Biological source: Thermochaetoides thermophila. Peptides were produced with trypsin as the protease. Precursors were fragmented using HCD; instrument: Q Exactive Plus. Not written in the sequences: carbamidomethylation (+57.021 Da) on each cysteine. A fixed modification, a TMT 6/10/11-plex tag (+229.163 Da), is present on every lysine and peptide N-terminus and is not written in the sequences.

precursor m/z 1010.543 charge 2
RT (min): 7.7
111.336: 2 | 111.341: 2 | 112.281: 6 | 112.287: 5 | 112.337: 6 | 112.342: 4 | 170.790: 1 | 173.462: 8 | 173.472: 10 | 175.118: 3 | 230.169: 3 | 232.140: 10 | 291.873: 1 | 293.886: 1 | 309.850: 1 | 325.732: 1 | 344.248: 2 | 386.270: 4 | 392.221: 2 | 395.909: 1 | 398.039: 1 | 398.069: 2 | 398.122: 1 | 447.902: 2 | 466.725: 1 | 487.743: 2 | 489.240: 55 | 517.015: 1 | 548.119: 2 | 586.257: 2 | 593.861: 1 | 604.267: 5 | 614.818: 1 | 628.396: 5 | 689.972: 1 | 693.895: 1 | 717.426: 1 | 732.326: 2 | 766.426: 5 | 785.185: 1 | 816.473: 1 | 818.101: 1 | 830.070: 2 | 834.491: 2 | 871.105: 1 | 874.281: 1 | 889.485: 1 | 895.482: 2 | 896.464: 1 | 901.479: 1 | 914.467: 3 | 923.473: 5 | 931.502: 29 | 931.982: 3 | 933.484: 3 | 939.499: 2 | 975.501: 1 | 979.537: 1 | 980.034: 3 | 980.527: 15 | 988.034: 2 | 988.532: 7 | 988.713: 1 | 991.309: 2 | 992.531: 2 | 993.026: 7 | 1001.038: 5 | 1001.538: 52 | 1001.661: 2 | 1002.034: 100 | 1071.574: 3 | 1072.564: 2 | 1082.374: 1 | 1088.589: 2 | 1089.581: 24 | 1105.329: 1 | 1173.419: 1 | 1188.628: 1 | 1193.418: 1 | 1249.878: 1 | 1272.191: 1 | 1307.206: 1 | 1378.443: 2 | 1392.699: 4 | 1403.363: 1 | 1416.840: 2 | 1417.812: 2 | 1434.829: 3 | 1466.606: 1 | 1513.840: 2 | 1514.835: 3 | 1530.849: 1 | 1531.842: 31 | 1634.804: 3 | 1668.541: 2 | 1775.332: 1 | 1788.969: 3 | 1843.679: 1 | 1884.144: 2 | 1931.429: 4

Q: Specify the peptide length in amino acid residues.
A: Residues: 15.

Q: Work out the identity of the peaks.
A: 175.12 y(1), 232.14 y(2), 489.24 y(5), 604.27 y(6), 732.33 y(8), 1089.58 y(9), 1392.70 y(12), 1634.80 y(14), 386.27 b(1), 628.40 b(3), 816.47 b(5), 931.50 b(6), 1531.84 b(10), 766.43 b(10) 2+, 586.26 y(6)-H2O, 1071.57 y(9)-H2O, 1072.56 y(9)-NH3, 914.47 b(6)-NH3, 1513.84 b(10)-H2O, 1001.54 precursor-H2O 2+, 1002.03 precursor-NH3 2+, 230.17 whole tag, 1514.84 b(10)-H2O iso1

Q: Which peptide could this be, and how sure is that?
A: RIESTDKGAN[+0.9840]GAEGR (confidence 99%)

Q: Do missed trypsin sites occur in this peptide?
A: Missed after R1 and K7; count 2.

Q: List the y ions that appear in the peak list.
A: y1, y2, y5, y6, y8, y9, y12 and y14.

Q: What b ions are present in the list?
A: b1, b3, b5, b6 and b10.